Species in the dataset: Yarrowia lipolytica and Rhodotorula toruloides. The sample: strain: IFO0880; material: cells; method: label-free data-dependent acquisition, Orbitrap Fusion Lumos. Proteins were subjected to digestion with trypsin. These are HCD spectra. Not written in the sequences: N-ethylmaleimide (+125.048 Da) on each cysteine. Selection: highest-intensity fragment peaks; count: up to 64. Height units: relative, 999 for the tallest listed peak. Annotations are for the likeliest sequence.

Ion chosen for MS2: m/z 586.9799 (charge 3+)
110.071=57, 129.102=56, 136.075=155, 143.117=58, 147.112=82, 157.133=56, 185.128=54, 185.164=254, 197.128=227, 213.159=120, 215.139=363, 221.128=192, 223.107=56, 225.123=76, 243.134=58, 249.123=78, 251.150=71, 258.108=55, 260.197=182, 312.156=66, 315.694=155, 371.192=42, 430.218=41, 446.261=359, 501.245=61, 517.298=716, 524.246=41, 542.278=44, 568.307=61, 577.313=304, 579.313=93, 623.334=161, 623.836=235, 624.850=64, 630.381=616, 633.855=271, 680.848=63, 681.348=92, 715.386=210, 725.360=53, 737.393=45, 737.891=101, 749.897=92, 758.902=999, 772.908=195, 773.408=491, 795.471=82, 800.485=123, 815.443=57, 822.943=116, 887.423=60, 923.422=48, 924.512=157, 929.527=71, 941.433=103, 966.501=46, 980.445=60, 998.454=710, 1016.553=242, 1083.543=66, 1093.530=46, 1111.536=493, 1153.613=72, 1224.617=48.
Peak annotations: 758.902 (y14++), 517.298 (y5), 998.454 (b9-H2O), 630.381 (y6), 1111.536 (b10-H2O), 215.139 (a2), 446.261 (y4), 577.313 (y11++), 633.855 (y12++), 1016.553 (y10), 715.386 (y13++), 260.197 (y2), 136.075 (imm Y), 315.694 (y6++), 800.485 (y8), 941.433 (b8-H2O), 749.897 (y14-H2O++), 147.112 (y1), 225.123 (b2-H2O), 1153.613 (y11), 251.150 (int(LH)), 929.527 (y9), 312.156 (b3-H2O), 624.850 (y12-H2O++), 501.245 (int(SYLH)), 568.307 (y11-H2O++), 243.134 (b2), 110.071 (imm H), 815.443 (y15++), 157.133 (int(LA-CO)), 129.102 (y1-H2O), 258.108 (int(AGE)), 185.128 (int(LA)), 725.360 (b6-H2O), 1224.617 (b11-H2O), 371.192 (int(LAGE))
Match: ELSYLHSEGILAGELK
Conf.: very strong, 99%
Error: -1.2 ppm; Cleavages seen: 13 of 15; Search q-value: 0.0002; Precursor neutral mass: 1757.918 Da; Order not shown by the fragments: G9-I10, G13-E14